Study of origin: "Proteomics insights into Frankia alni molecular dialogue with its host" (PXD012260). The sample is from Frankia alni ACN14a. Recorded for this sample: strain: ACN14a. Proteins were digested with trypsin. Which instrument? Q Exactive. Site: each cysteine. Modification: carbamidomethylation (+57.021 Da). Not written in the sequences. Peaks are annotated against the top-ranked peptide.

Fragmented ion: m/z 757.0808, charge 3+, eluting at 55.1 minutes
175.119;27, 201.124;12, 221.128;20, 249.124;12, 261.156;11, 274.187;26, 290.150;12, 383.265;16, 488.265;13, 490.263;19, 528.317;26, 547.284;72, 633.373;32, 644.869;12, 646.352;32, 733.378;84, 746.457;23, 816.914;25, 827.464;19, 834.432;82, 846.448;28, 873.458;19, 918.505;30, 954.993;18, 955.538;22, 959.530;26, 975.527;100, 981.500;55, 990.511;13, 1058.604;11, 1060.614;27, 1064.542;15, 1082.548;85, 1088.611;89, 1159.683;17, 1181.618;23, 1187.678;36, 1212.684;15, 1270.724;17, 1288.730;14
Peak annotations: y1 +R = 175.119 | y2 +V = 274.187 | y4 +SE = 490.263 | y5 +G = 547.284 | y6 +V = 646.352 | y7 +S = 733.378 | y8 +T = 834.432 | y9 +F = 981.500 | y10 +T = 1082.548 | y11 +V = 1181.618 | b5 = 633.373 | b6 +L = 746.457 | b8 +GD = 918.505 | b9 +G = 975.527 | b9(2+) = 488.265 | b10 +L = 1088.611 | b11 +V = 1187.678 | b12 +T = 1288.730 | b12(2+) = 644.869 | y10-H2O = 1064.542 | b12-H2O = 1270.724 | a10 = 1060.614 | a11 = 1159.683 | internal VT = 201.124 | internal TF-CO = 221.128 | internal TF = 249.124
Best hit: RLTYVLGDGLVTFTSVGSEVR
How sure: almost certain
Molecular formula: C101H165N27O32 | Theoretical neutral mass: 2268.2114 Da | Error: +4.0 ppm | Intensity explained: 79% | Observed mass: 2268.221 Da | Order not fixed by the main ion series: R1-V5, G7-D8, S18-E19
Probably co-isolated: RYAGIGDIIVGTVKDALPGAGVK [z=3] - y6 = 528.317 | y9 = 827.464 | b8 = 846.448 | b9 = 959.530 | b10 = 1058.604